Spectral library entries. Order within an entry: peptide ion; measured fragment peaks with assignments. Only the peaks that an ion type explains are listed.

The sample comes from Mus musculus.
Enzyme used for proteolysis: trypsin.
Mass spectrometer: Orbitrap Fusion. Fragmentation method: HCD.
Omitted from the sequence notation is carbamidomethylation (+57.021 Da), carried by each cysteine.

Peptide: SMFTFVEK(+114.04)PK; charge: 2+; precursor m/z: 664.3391
1. 120.080   100 immonium F
2. 962.537   80 y7
3. 861.477   68 y6
4. 714.418   65 y5
5. 191.085   59 a2
6. 219.079   46 b2
7. 129.102   43 y1-H2O
8. 615.342   36 y4
9. 147.112   35 y1
10. 1109.587   35 y8
11. 486.302   28 y3
12. 244.165   27 y2
13. 449.187   16 b4-H2O
14. 130.085   16 y1-NH3
15. 366.146   15 b3
Estimated probability: 99%

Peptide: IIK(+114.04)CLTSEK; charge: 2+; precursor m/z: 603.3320
1. 979.488   100 y7
2. 199.180   48 a2
3. 737.350   42 y6
4. 129.102   29 y1-H2O
5. 147.112   22 y1
6. 1092.572   19 y8
7. 546.787   18 y8^2
8. 490.250   15 y7^2
9. 464.237   11 y4
10. 258.145   11 y2-H2O
11. 577.319   11 y5
12. 130.086   10 y1-NH3
13. 363.189   9 y3
14. 227.175   7 b2
15. 516.257   7 int IK(+114.04)C
16. 469.317   7 b3
17. 962.476   5 y7-NH3
18. 961.469   4 y7-H2O
19. 102.055   3 immonium E
Estimated probability: 99%

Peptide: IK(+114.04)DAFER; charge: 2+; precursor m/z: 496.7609
1. 637.294   100 y5
2. 879.433   62 y6
3. 522.267   32 y4
4. 175.119   14 y1
5. 440.218   10 y6^2
6. 451.232   7 y3
7. 120.081   4 immonium F
8. 304.162   3 y2
9. 620.266   3 y5-NH3
10. 471.251   3 b3
11. 287.135   2 y2-NH3
12. 356.228   2 b2
13. 434.204   2 y3-NH3
14. 576.278   2 int K(+114.04)DAF
15. 334.140   1 int DAF
16. 619.282   1 y5-H2O
17. 689.360   1 b5
Estimated probability: 99%

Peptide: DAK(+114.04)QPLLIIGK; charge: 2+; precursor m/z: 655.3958
1. 753.524   100 y7
2. 429.209   44 b3
3. 204.134   39 y2
4. 317.218   32 y3
5. 864.559   32 y8-NH3
6. 437.313   24 int PLLI
7. 881.588   20 y8
8. 324.227   19 int PLL
9. 430.301   18 y4
10. 129.102   17 y1-H2O
11. 371.203   17 int K(+114.04)Q
12. 147.112   12 y1
13. 550.395   11 int PLLII
14. 540.244   10 b4-NH3
15. 411.197   9 b3-H2O
16. 543.390   8 y5
17. 993.577   7 b8
18. 880.496   6 b7
19. 211.144   6 int PL
20. 557.264   6 b4
21. 562.364   6 y9^2
22. 130.086   6 y1-NH3
23. 159.076   5 a2
24. 186.124   5 y2-H2O
25. 227.175   5 int LL
26. 452.288   4 int QPLL
27. 607.421   4 int PLLIIG
28. 199.179   4 int LL-CO
29. 1123.727   4 y9
30. 171.113   3 int IG
31. 862.477   3 b7-H2O
Estimated probability: 99%